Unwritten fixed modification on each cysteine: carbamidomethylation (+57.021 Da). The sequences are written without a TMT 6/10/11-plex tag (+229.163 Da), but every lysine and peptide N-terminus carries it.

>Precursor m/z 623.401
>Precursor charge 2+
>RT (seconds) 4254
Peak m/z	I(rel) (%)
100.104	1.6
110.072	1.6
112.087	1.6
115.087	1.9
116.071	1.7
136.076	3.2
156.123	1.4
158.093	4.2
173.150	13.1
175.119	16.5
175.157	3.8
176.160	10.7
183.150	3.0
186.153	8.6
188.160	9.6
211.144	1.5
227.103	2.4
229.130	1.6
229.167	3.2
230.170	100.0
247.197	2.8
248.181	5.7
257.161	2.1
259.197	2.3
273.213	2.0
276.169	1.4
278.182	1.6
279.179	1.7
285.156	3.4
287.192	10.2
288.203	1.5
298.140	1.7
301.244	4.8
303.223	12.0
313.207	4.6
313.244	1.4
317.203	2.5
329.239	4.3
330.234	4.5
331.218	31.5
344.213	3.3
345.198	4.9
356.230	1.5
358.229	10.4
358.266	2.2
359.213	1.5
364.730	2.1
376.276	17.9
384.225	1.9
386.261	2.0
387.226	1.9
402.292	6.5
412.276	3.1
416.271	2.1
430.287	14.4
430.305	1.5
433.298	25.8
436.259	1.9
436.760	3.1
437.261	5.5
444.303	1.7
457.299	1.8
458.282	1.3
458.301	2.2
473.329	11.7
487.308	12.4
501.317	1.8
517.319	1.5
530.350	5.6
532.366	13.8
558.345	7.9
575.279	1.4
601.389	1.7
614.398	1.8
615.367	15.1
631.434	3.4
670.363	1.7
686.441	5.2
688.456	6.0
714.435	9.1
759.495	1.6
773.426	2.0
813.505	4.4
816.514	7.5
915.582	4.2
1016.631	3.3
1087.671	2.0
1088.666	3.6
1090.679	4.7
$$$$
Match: TVGAGVVGK
Assignment confidence: almost certain
Formula: C50[13C]8H102N12[15N]2O15
Explained intensity: 58%
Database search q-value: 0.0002
Protein: Elongation factor Tu (EHUX00137_LOCUS33847, A0A7S3T9E4)
Residues: 417-425
Taxon: Emiliania huxleyi
Order taken from the database: none
What each peak is: 230.170 [whole tag], 285.156 [int(VGAG)], 303.223 [a1+], 331.218 [b1+], 358.266 [y1-H2O+], 376.276 [y1+], 402.292 [a2+], 412.276 [b2-H2O+], 416.271 [y2-NH3+], 430.287 [b2+], 433.298 [y2+], 487.308 [b3+], 530.350 [a4+], 532.366 [y3+], 558.345 [b4+], 614.398 [precursor-H2O++], 615.367 [b5+], 631.434 [y4+], 686.441 [a6+], 688.456 [y5+], 714.435 [b6+], 759.495 [y6+], 813.505 [b7+], 816.514 [y7+], 915.582 [y8+]

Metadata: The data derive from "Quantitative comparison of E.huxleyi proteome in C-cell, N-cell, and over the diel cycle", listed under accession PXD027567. In terms of species, the sample is from Emiliania huxleyi. Digested with trypsin. Peptides were fragmented with HCD and the spectra were recorded on Q Exactive HF.